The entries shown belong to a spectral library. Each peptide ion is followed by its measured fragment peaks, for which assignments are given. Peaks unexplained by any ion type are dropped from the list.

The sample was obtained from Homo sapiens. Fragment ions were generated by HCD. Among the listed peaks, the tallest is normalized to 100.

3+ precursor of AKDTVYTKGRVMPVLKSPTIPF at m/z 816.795
171.113 1.4 <PT-CO internal>
181.097 2.1 <PT-H2O internal>
183.113 1.2 <b_2-NH3>
185.092 1.2 <SP internal>
199.108 2.6 <PT internal>
200.140 5.3 <b_2>
263.139 100.0 <y_2>
268.129 2.8 <SPT-H2O internal>
286.140 1.9 <SPT internal>
294.181 2.2 <PTI-H2O internal>
297.157 1.3 <b_3-H2O>
298.139 2.2 <b_3-NH3>
312.191 1.8 <PTI internal>
315.167 5.3 <b_3>
376.224 2.5 <y_3>
399.226 2.5 <SPTI internal>
416.212 2.1 <b_4>
487.287 2.0 <a_5>
497.272 2.1 <b_5-H2O>
515.284 4.7 <b_5>
574.324 1.8 <y_5>
610.340 1.3 <b_11++>
622.390 1.4 <PVLKSP internal>
675.864 7.4 <b_12++>
678.347 2.2 <b_6>
773.924 3.4 <b_14++>
779.397 1.6 <b_7>
811.125 1.3 <p-NH3+++>
830.465 6.8 <b_15++>
886.017 3.7 <y_16++>
894.514 6.7 <b_16++>
907.490 1.9 <b_8>
929.026 2.9 <b_17-H2O++>
938.029 6.8 <b_17++>
967.552 5.6 <y_17++>
1028.077 3.8 <b_19-H2O++>
1037.084 4.9 <b_19++>
1067.605 2.4 <y_19++>
1084.620 9.5 <b_20-H2O++>
1093.624 30.2 <b_20++>
1098.656 2.2 <y_10>
1125.122 4.5 <y_20++>
1219.670 1.3 <b_11>
1350.721 7.2 <b_12>
1546.853 2.2 <b_14>
1659.929 4.9 <b_15>
1788.037 1.7 <b_16>
Confidence in the match: 99%

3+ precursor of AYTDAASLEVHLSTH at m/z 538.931
110.072 15.7 <immonium H>
129.066 2.1 <y_2++>
136.076 100.0 <immonium Y>
156.077 27.6 <y_1>
159.077 6.0 <AS internal>
171.077 6.5 <ST-H2O internal>
173.129 12.6 <SL-CO internal>
187.072 6.9 <DA internal>
189.086 5.4 <ST internal>
201.123 12.7 <SL internal>
207.113 68.9 <a_2>
217.082 22.0 <TD internal>
230.114 2.7 <AAS internal>
235.108 16.6 <b_2>
237.134 3.1 <VH internal>
251.151 4.4 <HL internal>
257.126 5.0 <y_2>
288.119 16.6 <TDA internal>
336.155 6.2 <b_3>
344.156 12.2 <y_3>
401.203 3.1 <ASLE internal>
439.231 4.5 <y_4-H2O>
457.242 21.9 <y_4>
468.253 6.1 <y_8++>
502.761 4.4 <y_9-H2O++>
511.771 15.3 <y_9++>
582.807 11.6 <y_11++>
594.300 33.0 <y_5>
631.307 5.4 <y_12-H2O++>
690.841 4.0 <y_13++>
693.366 15.3 <y_6>
804.405 4.5 <y_7-H2O>
822.413 15.5 <y_7>
935.501 11.3 <y_8>
1022.526 17.1 <y_9>
Confidence in the match: 99%

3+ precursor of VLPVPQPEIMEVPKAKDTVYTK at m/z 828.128
183.149 2.6 <LP-CO internal>
185.165 26.8 <a_2>
197.129 22.4 <PV internal>
198.123 9.4 <PQ-CO internal>
211.144 3.1 <LP internal>
213.160 16.7 <b_2>
226.119 48.8 <PQ internal>
227.102 3.3 <PE internal>
248.161 3.6 <y_2>
310.212 14.4 <b_3>
340.187 5.3 <PEI internal>
381.286 2.7 <a_4>
409.282 3.5 <b_4>
411.225 6.4 <y_3>
422.241 3.3 <PVPQ internal>
452.216 3.2 <PQPE internal>
471.225 1.7 <PEIM internal>
565.300 4.4 <PQPEI internal>
575.828 6.2 <y_10++>
600.272 4.4 <PEIME internal>
611.339 6.3 <y_5>
625.362 2.6 <y_11++>
696.339 3.0 <PQPEIM internal>
699.339 6.3 <PEIMEV internal>
725.058 1.9 <y_19+++>
725.394 2.8 <y_19+++ M+1>
726.368 2.3 <y_6>
755.402 1.9 <y_13++>
757.405 1.4 <y_20+++>
811.945 2.4 <y_14++>
812.448 2.8 <y_14++ M+1>
854.470 3.8 <y_7>
915.985 5.8 <y_16-H2O++>
924.993 100.0 <y_16++>
980.025 1.6 <y_17-H2O++>
980.513 5.4 <y_17-NH3++>
989.016 2.8 <y_17++>
1028.551 4.0 <y_18-H2O++>
1029.039 6.5 <y_18-NH3++>
1037.551 76.0 <y_18++>
1087.087 3.7 <y_19++>
1087.586 5.8 <b_10-NH3>
1132.630 1.7 <y_10-H2O>
1135.612 13.4 <y_20++>
1150.650 26.7 <y_10>
1249.721 4.8 <y_11>
1378.766 4.5 <y_12>
1509.802 6.2 <y_13>
1622.885 2.3 <y_14>
1848.986 10.4 <y_16>
Confidence in the match: 99%

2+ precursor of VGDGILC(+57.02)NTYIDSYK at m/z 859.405
129.102 7.4 <a_2>
130.086 3.8 <y_1-NH3>
133.043 7.5 <immonium C(cam)>
136.076 33.6 <immonium Y>
143.118 13.0 <GI-CO internal>
147.113 11.7 <y_1>
157.097 7.8 <b_2>
171.113 13.9 <GI internal>
173.056 2.6 <GD internal>
223.108 3.3 <SY-CO internal>
230.077 8.1 <GDG internal>
251.102 5.9 <SY internal>
272.124 12.5 <b_3>
274.122 5.5 <LC(+57.02) internal>
275.080 3.4 <C(+57.02)N internal>
284.196 4.6 <GIL internal>
286.140 10.8 <DGI internal>
301.151 3.5 <a_4>
310.176 8.4 <y_2>
329.145 32.9 <b_4>
343.161 30.1 <GDGI internal>
376.127 4.7 <C(+57.02)NT internal>
397.207 33.9 <y_3>
414.234 62.2 <a_5>
424.218 5.1 <b_5-H2O>
442.230 17.1 <b_5>
489.211 2.9 <LC(+57.02)NT internal>
494.228 3.2 <y_4-H2O>
512.235 35.9 <y_4>
527.318 10.1 <a_6>
537.301 3.7 <b_6-H2O>
539.189 4.1 <C(+57.02)NTY internal>
555.314 5.0 <b_6>
625.319 23.1 <y_5>
638.799 3.4 <y_10++>
715.346 3.5 <b_7>
788.380 20.3 <y_6>
889.429 19.7 <y_7>
985.465 2.8 <y_8-H2O>
986.444 5.3 <y_8-NH3>
1003.472 35.4 <y_8>
1145.489 5.3 <y_9-H2O>
1146.482 10.4 <y_9-NH3>
1163.503 78.3 <y_9>
1258.580 4.7 <y_10-H2O>
1259.568 6.4 <y_10-NH3>
1276.587 100.0 <y_10>
1389.661 5.8 <y_11>
1446.697 6.3 <y_12>
1618.745 4.1 <y_14>
Confidence in the match: 99%